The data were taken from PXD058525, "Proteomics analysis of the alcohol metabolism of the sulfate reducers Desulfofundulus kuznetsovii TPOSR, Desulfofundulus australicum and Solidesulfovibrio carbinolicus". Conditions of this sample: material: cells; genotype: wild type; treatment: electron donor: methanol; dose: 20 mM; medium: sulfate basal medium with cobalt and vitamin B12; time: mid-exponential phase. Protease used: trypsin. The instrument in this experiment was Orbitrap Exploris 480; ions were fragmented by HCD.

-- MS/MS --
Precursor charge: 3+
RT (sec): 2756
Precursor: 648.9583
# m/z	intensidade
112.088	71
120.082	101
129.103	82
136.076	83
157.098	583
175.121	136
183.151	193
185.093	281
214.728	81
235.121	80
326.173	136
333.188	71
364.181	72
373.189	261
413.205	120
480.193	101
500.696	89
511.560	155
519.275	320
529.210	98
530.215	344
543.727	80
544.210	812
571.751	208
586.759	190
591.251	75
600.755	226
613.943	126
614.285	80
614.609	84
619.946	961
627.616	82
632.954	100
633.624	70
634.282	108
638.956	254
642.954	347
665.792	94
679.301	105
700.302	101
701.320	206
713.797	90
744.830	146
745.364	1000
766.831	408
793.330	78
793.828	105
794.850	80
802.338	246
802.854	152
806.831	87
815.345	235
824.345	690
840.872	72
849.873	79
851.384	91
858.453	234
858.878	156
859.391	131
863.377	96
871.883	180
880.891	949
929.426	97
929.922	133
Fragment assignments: y1 +R at 175.121 | y3 +TG at 333.188 | y4 +W at 519.275 | y6 +PE at 745.364 | y6 2+ at 373.189 | y7 +L at 858.453 | y11 2+ at 665.792 | y12 2+ +A at 701.320 | y13 2+ +M at 766.831 | y14 2+ +D at 824.345 | y15 2+ +L at 880.891 | y16 2+ +P at 929.426 | y16 3+ at 619.946 | b2 +SP at 185.093 | b4 +LD at 413.205 | y6-H2O 2+ at 364.181 | y14-H2O 2+ at 815.345 | y15-H2O 2+ at 871.883 | a2 at 157.098 | precursor-H2O 3+ at 642.954 | int. PLD at 326.173 | imm(R-NH3) at 112.088 | imm(F) at 120.082 | y16 2+ iso1 at 929.922
Hits:
  SPLDMAFSAELPEWTGR with a calcium ion in place of two protons (+37.947 Da) (unlocalised) (high)
From protein: Hydrogenase (C3Y92_00585, A0A4P6HHI9)
Position in protein: 153-169